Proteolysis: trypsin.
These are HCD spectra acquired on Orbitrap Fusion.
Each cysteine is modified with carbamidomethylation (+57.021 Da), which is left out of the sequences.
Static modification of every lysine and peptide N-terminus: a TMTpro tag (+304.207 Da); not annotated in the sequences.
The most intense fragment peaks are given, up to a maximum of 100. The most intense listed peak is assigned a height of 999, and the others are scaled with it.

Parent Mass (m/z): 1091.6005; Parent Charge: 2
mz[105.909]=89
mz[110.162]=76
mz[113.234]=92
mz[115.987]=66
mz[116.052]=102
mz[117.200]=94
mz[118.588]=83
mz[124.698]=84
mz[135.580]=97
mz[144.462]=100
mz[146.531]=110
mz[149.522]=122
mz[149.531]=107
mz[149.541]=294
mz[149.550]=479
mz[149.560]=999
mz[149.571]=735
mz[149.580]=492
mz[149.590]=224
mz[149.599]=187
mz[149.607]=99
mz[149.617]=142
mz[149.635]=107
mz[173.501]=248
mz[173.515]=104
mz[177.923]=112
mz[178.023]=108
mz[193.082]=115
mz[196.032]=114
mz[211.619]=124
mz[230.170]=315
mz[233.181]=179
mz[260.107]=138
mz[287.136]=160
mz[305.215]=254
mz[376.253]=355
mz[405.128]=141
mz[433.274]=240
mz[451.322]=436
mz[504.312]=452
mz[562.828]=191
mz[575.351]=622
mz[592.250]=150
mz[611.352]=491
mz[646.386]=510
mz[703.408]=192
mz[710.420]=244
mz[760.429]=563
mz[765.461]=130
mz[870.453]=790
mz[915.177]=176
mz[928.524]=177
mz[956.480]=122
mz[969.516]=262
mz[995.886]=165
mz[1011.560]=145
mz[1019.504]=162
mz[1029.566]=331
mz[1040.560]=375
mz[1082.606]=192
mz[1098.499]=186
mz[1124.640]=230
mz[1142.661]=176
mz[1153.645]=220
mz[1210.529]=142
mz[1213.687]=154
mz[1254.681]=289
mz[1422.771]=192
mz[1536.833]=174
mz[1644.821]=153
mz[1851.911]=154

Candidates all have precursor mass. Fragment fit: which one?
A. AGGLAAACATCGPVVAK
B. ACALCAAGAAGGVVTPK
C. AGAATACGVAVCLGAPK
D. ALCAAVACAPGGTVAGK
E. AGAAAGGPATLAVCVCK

Answer: E
The b and y ions that match come to 3 for A, 2 for B, 5 for C, 2 for D and 21 for E.

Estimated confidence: 99%
Annotation: 870.45 [y4]; 575.35 [b4]; 760.43 [b7]; 646.39 [b5]; 611.35 [y2]; 504.31 [b3]; 451.32 [y1]; 1040.56 [y6]; 376.25 [b1]; 1029.57 [b10]; 1254.68 [y8]; 969.52 [y5]; 305.22 [whole tag]; 710.42 [y3]; 433.27 [b2]; 1124.64 [b11-H2O]; 1153.65 [y7]; 1422.77 [y10]; 703.41 [b6]; 1082.61 [parent-H2O^2]; 928.52 [b9]; 1142.66 [b11]; 1536.83 [y12]; 1213.69 [b12]; 1011.56 [b10-H2O]; 260.11 [int. VC]